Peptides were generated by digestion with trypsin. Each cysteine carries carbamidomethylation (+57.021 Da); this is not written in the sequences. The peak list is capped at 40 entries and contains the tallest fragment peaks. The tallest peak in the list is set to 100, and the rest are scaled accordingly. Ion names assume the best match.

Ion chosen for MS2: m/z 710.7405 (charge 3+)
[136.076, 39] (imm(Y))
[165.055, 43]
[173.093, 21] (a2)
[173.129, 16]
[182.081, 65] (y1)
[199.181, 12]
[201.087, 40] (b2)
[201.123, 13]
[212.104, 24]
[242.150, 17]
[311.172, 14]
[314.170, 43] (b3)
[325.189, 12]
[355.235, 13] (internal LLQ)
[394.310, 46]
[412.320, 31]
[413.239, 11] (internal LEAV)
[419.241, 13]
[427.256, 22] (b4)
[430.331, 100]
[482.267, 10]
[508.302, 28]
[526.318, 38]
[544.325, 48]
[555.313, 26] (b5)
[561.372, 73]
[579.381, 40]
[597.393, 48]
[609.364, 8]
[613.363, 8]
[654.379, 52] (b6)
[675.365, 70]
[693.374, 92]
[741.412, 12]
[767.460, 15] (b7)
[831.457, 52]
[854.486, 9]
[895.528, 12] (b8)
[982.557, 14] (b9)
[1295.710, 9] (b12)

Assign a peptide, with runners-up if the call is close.
1. AELLQVLQSLEAVLIQTVY [0.99]

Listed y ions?
y1.

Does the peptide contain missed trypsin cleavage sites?
No.